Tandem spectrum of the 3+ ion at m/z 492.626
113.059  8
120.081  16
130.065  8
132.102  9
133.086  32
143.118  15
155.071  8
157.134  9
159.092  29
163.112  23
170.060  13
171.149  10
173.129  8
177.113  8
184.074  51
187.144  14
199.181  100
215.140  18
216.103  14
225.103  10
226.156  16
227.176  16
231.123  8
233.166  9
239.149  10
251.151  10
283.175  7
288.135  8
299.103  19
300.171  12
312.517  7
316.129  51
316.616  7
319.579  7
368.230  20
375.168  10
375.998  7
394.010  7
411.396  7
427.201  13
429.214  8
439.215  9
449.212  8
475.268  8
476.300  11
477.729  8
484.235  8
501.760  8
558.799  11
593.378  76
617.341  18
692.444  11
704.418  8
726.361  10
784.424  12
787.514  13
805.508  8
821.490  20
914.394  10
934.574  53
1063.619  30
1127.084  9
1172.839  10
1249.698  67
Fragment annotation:
| m/z | ion |
|---|---|
| 159.092 | immonium W |
| 199.181 | a2 |
| 227.176 | b2 |
| 368.230 | y3 |
| 429.214 | IWE internal |
| 476.300 | PKHL internal |
| 593.378 | y5 |
| 692.444 | y6 |
| 784.424 | b6 |
| 821.490 | y7 |
| 934.574 | y8 |
| 1063.619 | y9 |
| 1249.698 | y10 |
Possible peptides:
#1 IIWEIEVPKHLV [0.99]
Modified residues: none; Elemental formula: C72H114N16O17; Monoisotopic mass: 1474.8548 Da; Protein's organism: Homo sapiens

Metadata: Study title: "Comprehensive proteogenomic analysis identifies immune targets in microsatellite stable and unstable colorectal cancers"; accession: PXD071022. The sample was prepared from Homo sapiens. The sample: material: primary tumor tissue (colon); clinical group: colorectal adenocarcinoma; extract: HLA class I peptides (W6/32 immunoprecipitation). Proteolytic digestion was not part of the sample preparation. The measurements were made on Orbitrap Ascend.